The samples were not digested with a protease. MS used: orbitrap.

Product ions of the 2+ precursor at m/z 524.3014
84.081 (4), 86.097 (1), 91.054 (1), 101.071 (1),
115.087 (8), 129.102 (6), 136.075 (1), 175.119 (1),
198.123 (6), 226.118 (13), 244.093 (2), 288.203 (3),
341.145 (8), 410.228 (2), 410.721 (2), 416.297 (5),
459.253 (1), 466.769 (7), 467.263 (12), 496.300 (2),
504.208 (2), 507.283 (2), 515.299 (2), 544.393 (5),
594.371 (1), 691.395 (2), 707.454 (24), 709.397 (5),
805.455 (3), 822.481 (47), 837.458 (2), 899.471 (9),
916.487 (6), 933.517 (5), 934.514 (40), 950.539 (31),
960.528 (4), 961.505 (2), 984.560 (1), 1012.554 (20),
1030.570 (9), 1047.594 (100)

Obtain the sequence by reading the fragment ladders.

Precursor record: m/z 524.3014 | charge 2+ | neutral mass 1046.588 Da.

Start at 19.018 (water plus a proton) and follow the y series from the C-terminus:
y2 288.203: +269.185 = possibly L/I + R
y3 416.297: +128.094 = K
y4 544.393: +128.096 = K
y5 707.454: +163.061 = Y
y6 822.481: +115.027 = D
y7 950.539: +128.058 = Q
How far from the last y ion to MH+? 97.06 = P

In the b series, reading runs from the N-terminus and begins at a proton (1.007):
b2 226.118: +225.111 = possibly P + Q
b3 341.145: +115.027 = D
b4 504.208: +163.063 = Y

What the steps support is PQDYKK<gap 269.185>; they leave the rest open.

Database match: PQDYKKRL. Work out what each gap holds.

RL weighs 269.185, for the gap of 269.185.
Its calculated mass is 1046.587 Da, and the precursor gives 1046.588.

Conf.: 0.99
Explained peaks: {"84.08": "imm K-NH3", "86.10": "imm L/I", "101.07": "imm Q", "136.08": "imm Y", "198.12": "a(2)", "226.12": "b(2)", "244.09": "QD internal", "288.20": "y(2)", "341.15": "b(3)", "416.30": "y(3)", "466.77": "y(7)-H2O(2+)", "467.26": "y(7)-NH3(2+)", "504.21": "b(4)", "515.30": "precursor-H2O(2+)", "544.39": "y(4)", "707.45": "y(5)", "805.46": "y(6)-NH3", "822.48": "y(6)", "899.47": "b(7)-NH3", "933.52": "y(7)-NH3", "950.54": "y(7)", "1047.59": "precursor"}